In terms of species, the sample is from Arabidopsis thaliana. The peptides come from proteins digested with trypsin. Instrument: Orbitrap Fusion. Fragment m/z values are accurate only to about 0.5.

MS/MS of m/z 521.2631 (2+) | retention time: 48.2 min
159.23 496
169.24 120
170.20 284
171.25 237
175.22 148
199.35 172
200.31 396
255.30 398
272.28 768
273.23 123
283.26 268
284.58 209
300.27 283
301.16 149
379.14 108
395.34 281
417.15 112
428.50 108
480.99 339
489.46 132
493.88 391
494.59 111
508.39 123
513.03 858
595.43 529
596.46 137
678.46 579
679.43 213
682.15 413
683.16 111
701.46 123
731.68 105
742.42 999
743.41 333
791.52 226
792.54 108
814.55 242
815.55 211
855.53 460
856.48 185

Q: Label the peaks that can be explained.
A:
ion	m/z
y1	175.22
y3	395.34
y4	508.39
y5	595.43
y6	742.42
y7	855.53
y7++	428.50
b2	300.27
b2-NH3	283.26
a2	272.28
y5 M+1	596.46
y6 M+1	743.41
y7 M+1	856.48

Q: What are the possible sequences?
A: WLM[+15.9949]SLGYR
Probability: 99%
Runners-up: n/a

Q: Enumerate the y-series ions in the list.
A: y1, y3, y4, y5, y6 and y7.

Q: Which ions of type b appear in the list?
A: b2.